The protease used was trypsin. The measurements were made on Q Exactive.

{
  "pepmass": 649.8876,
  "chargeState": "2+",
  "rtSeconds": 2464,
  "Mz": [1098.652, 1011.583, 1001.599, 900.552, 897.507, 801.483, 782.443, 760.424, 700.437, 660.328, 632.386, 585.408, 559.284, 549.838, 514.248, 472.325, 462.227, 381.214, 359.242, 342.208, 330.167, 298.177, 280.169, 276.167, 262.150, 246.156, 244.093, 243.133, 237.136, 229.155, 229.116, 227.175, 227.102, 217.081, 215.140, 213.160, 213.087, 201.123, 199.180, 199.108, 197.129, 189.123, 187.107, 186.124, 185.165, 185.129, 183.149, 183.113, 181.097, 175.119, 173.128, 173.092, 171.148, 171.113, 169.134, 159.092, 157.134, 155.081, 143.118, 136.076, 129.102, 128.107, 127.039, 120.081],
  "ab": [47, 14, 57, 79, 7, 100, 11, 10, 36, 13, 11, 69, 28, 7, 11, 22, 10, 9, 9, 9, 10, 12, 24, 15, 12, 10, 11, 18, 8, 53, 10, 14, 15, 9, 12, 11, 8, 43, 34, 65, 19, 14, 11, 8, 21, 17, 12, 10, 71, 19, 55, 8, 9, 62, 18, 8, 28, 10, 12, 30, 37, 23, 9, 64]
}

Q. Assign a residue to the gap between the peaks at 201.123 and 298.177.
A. That is a gap of 97.054, so it matches proline (P) (residue mass 97.053).

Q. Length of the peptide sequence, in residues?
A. Length: 12 residues.

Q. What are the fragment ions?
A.
- y2 +RA, 246.156
- y3 +I, 359.242
- y4 +I, 472.325
- y5 +I, 585.408
- y6 +D, 700.437
- y7 +T, 801.483
- y8 +V, 900.552
- y9 +T, 1001.599
- y10 +P, 1098.652
- b2 +VT, 201.123
- b3 +P, 298.177
- b2-H2O, 183.113
- b4-H2O, 381.214
- a2, 173.128
- int(TDI), 330.167
- int(PTVTD), 514.248

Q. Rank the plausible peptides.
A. VTPTVTDIIIRA
Conf.: 99%

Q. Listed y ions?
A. y2, y3, y4, y5, y6, y7, y8, y9 and y10.